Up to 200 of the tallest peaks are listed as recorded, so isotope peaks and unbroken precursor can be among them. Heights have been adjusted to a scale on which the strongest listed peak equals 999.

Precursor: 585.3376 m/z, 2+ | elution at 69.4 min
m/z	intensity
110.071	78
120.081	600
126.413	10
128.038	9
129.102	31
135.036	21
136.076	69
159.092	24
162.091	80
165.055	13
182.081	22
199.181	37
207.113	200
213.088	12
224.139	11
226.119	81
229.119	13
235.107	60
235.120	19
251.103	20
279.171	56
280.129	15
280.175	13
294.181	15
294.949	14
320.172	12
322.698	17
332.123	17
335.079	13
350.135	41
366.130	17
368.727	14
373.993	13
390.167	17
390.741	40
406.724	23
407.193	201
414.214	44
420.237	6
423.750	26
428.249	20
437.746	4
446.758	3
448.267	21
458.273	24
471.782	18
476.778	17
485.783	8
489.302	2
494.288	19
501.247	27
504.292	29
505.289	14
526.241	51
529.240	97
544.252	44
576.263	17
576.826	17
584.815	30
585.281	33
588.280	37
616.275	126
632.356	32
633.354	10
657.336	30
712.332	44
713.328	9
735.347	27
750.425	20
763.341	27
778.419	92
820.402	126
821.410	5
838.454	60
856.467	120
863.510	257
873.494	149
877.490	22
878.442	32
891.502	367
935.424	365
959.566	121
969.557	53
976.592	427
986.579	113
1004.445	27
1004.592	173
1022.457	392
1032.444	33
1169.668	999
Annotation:
mz,ion
1169.668,precursor
120.081,immonium F
976.592,a8
891.502,b7
863.510,a7
1004.592,b8
873.494,b7-H2O
986.579,b8-H2O
778.419,b6
136.076,immonium Y
279.171,y2
632.356,b5-H2O
448.267,b3
750.425,a6
494.288,b8-NH3++
576.826,precursor-NH3++
280.175,y2 M+1
320.172,b2
633.354,b5-H2O M+1
437.746,b7-NH3++
First choice: RYKTTQLLF - fairly high, 95%
Modifications: none; Chemical formula: C55H88N14O14; Calculated monoisotopic mass: 1168.6604 Da; Share of listed intensity explained: 51%; Cleavages seen: 5 of 8; Neutral mass: 1168.661 Da; Order taken from the database: R1-Y2, T4-Q6
Another precursor seems to contribute: FSDYLHPQY [z=2] - y1 182.081, b2 235.107, b3 350.135, y3 407.193, y4 544.252, y5 657.336, b6 763.341, y6 820.402, y7 935.424, y8 1022.457

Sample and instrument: The sample comes from Homo sapiens. Recorded for this sample: material: primary tumor tissue (large intestine); clinical group: colorectal adenocarcinoma; extract: HLA class I peptides (W6/32 immunoprecipitation). Prep note: protease digestion skipped. What were the spectra measured on? Orbitrap Ascend.